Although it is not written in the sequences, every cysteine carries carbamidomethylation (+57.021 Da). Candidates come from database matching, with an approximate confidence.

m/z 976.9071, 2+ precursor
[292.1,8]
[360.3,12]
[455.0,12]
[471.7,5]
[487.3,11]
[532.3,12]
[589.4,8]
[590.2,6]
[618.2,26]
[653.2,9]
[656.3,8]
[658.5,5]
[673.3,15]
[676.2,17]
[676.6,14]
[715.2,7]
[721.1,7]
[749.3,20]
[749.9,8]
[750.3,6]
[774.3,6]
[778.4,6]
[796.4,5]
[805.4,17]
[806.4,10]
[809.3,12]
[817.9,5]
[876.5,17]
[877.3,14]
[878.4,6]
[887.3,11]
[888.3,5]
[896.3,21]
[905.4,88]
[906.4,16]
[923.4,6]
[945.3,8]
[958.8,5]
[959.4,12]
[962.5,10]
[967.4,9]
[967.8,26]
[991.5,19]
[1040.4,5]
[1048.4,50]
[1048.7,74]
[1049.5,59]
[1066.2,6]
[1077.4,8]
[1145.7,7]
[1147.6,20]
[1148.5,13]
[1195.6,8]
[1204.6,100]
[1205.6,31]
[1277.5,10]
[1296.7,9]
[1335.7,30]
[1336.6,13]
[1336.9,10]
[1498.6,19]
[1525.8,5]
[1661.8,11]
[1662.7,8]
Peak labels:
b(2): 292.1
y(4): 360.3
y(11)-H2O²⁺: 487.3
y(6): 532.3
y(7): 589.4
b(4): 618.2
y(8)-H2O: 658.5
b(5): 749.3
y(16)²⁺: 749.9
a(6): 778.4
y(9): 805.4
y(10): 876.5
b(7)-H2O: 887.3
b(7): 905.4
b(7)+i: 906.4
b(8): 962.5
precursor-H2O²⁺: 967.8
y(11): 991.5
y(12): 1048.7
y(12)+i: 1049.5
b(9): 1077.4
y(13): 1147.6
b(10): 1148.5
y(14): 1204.6
y(14)+i: 1205.6
b(11): 1277.5
y(15): 1335.7
y(15)+i: 1336.6
y(16): 1498.6
y(17): 1661.8
y(17)+i: 1662.7
Candidate sequences:
- MCYYMGVGDAESGTAGGVK	99%
Elemental formula: C81H125N21O29S3
Precursor error: -6.0 ppm
Share of listed intensity explained: 68%
Cleavages seen: 13 of 18
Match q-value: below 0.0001
From protein: Mesencephalic astrocyte-derived neurotrophic factor homolog (AB1Y20_011520, A0AB34IIG2)
Protein positions: 81-99
Species: Prymnesium parvum
Neutral mass: 1951.800 Da
Order not fixed by the main ion series: M1-C2, T14-A15, G16-K19

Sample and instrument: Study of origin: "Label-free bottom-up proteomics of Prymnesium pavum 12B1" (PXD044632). Derived from Prymnesium parvum. Recorded for this sample: strain: 12B1; material: lyophilized cell pellet; extract: tryptic peptides (urea/SDS lysate). Protease: trypsin. Spectra were acquired by CID fragmentation; the instrument was Orbitrap Fusion. The fragment scans are low resolution (about ±0.5 m/z).